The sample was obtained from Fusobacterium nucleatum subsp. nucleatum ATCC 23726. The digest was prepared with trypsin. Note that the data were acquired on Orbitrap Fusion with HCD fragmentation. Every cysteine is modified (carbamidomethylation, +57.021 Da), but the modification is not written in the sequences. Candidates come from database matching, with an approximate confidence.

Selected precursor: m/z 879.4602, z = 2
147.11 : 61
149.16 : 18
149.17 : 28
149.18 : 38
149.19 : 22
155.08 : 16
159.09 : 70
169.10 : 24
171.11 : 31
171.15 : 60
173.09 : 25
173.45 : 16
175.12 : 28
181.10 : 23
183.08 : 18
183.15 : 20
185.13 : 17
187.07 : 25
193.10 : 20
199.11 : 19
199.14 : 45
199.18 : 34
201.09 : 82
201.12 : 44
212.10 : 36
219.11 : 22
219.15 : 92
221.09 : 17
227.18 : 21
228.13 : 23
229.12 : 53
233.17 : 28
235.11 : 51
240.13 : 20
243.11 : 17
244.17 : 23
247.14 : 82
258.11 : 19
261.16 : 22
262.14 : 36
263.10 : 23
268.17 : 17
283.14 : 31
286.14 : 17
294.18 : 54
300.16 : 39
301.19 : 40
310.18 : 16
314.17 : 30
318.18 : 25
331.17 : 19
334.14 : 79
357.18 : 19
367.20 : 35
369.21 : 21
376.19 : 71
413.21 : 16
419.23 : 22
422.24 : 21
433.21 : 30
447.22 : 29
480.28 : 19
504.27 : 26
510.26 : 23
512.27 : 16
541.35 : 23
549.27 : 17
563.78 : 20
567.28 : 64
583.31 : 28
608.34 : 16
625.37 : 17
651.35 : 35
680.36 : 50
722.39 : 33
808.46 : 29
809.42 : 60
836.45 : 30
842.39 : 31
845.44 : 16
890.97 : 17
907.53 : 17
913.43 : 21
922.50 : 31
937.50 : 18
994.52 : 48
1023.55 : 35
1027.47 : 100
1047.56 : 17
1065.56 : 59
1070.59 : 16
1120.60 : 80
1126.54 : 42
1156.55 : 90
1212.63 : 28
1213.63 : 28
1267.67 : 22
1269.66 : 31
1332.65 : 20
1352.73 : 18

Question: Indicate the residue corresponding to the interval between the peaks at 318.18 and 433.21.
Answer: The step is 115.03; aspartate (D) has residue mass 115.03 and matches it.

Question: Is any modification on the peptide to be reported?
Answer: No, none.

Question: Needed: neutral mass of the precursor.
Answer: Multiplying (m/z − 1.00728) by 2 gives a neutral mass of 1756.906 Da.

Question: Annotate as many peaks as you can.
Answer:
147.11	y1 +K
294.18	y2 +F
510.26	y4 +SE
567.28	y5 +G
680.36	y6 +I
836.45	y8 +GV
937.50	y9 +T
994.52	y10 +G
1065.56	y11 +A
1212.63	y12 +F
247.14	b2 +VF
318.18	b3 +A
433.21	b4 +D
549.27	y5-H2O
219.15	a2
300.16	internal ADL
334.14	internal FAD
376.19	internal DLF
447.22	internal FADL
1213.63	y12 isotope

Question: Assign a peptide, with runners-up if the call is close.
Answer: VFADLFAGTGVIGSEFK (prob. 99%)

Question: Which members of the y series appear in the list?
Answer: y1, y2, y4, y5, y6, y8, y9, y10, y11 and y12.

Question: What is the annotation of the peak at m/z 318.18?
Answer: m/z 318.18 = b3; the first 3 residues (VFA), charge 1+.

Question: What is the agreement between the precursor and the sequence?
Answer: The error is +1.3 ppm, given a calculated m/z of 879.4591.